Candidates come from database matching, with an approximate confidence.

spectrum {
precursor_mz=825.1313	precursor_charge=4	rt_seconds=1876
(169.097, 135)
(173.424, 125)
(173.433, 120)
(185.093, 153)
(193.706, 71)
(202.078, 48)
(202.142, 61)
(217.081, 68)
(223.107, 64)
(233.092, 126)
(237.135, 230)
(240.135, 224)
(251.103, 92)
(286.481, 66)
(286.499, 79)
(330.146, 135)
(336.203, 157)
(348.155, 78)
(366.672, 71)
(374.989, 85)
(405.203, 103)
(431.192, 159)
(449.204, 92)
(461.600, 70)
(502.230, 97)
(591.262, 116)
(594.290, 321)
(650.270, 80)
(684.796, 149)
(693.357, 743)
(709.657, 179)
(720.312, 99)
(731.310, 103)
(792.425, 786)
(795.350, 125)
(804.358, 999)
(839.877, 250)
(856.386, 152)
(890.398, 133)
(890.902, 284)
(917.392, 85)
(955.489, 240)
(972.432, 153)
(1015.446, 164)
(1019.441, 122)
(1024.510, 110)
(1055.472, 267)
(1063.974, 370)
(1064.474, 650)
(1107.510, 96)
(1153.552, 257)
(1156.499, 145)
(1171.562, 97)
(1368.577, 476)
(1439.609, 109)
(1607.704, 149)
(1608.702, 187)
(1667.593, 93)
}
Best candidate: VHVEEVVYSEPSYTAPAAPDHYHQGEEEK
Match probability: 0.99
Chemical formula: C146H209N37O51
Calculated monoisotopic mass: 3296.4898 Da
Precursor mass error: +1.9 ppm
Bond coverage: 18 of 28
Fragment ions: int. AP 169.097, int. PS 185.093, int. SE 217.081, int. YS-CO 223.107, int. YS-H2O 233.092, b2 237.135, int. APA 240.135, int. YS 251.103, int. PSY-H2O 330.146, b3 336.203, int. PSY 348.155, y3 405.203, int. PSYT 449.204, y5 591.262, b5 594.290, int. PDHYH 650.270, y11++ 684.796, b6 693.357, y19+++ 709.657, y12++ 720.312, b7 792.425, y14-H2O++ 795.350, y14++ 804.358, y15++ 839.877, y7 856.386, y16++ 890.398, y16++ isotope 890.902, b8 955.489, y18++ 1015.446, y8 1019.441, b9-H2O 1024.510, y19-NH3++ 1055.472, y19++ 1063.974, y19++ isotope 1064.474, b10-H2O 1153.552, y9 1156.499, b10 1171.562, y11 1368.577, y12 1439.609, y14 1607.704, y14 isotope 1608.702

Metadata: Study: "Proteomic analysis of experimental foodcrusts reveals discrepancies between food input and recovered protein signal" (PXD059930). Enzymatic digestion was performed using trypsin. Precursors were fragmented using HCD; instrument: Orbitrap Fusion.